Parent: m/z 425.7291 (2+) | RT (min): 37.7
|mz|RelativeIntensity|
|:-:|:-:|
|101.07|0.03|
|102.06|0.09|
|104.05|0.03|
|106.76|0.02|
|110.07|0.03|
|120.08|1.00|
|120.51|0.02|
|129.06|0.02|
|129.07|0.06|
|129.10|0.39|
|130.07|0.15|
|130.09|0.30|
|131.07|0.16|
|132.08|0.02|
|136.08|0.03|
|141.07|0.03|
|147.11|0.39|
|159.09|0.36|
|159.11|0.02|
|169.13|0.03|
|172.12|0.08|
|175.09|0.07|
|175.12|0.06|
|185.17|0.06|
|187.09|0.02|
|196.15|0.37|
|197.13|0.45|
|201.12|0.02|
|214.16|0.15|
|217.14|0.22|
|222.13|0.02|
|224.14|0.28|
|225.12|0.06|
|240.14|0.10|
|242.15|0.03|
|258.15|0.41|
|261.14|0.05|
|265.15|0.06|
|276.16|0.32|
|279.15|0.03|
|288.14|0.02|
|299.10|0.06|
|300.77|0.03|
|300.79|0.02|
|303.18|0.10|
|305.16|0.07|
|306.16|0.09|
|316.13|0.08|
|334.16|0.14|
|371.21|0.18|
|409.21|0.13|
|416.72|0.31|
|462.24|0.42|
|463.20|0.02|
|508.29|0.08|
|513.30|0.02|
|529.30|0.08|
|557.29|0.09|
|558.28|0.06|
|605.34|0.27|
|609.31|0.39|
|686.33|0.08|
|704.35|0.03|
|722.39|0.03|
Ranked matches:
- QIFNNSK (90%)
Formula: C37H59N11O12 | Monoisotopic mass: 849.4345 Da | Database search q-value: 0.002 | Taxon: Homo sapiens | Order taken from the database: N4-S6
Marked peaks: a1 101.07 | Imm-F 120.08 | y1-H2O 129.10 | y1-NH3 130.09 | y1 147.11 | a2 214.16 | b2-H2O 224.14 | b2-NH3 225.12 | b2 242.15 | y5^2 305.16 | int NNS 316.13 | b3-H2O 371.21 | parent-H2O^2 416.72 | y4 462.24 | y5 609.31 | b6-H2O 686.33 | b6 704.35 | y6 722.39

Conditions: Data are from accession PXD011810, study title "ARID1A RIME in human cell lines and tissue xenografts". Taxon: Homo sapiens. Recorded for this sample: treatment: BRG1 immunoprecipitation; extract: chromatin-bound proteins (RIME); method: Q Exactive HF, data-dependent MS2, label-free. The digestion used trypsin. Fragmentation by HCD.